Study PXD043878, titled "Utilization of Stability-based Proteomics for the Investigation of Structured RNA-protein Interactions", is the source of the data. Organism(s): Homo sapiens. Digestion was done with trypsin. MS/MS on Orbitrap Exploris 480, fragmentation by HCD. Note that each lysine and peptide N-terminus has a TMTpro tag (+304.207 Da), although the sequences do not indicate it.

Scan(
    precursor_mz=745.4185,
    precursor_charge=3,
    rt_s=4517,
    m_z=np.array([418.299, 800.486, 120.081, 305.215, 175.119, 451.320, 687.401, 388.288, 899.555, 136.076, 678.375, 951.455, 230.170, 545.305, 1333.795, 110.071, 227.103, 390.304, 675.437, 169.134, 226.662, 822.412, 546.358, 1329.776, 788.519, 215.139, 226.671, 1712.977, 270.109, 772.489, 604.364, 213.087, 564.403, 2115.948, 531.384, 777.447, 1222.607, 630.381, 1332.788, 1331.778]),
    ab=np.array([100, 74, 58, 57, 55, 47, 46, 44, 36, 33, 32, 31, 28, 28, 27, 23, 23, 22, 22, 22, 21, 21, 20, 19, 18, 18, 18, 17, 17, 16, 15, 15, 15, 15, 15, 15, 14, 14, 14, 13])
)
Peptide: LPN(deam)GLVIASLENYSPVSR (prob. 0.98)
Mods: deamidation on N3; Precursor mass error: +2.6 ppm; Share of listed intensity explained: 51%; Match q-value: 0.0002; Measured neutral mass: 2233.234 Da
Annotation: 175.119 -> y_1 +R; 545.305 -> y_5; 822.412 -> y_7 +NY; 951.455 -> y_8 +E; 1222.607 -> y_11 +ASL; 418.299 -> b_1 +L; 630.381 -> b_3 +PN(deam); 687.401 -> b_4 +G; 800.486 -> b_5 +L; 899.555 -> b_6 +V; 390.304 -> a_1; 772.489 -> a_5; 213.087 -> internal PN(deam); 270.109 -> internal PN(deam)G; 136.076 -> imm. Y; 305.215 -> tag ion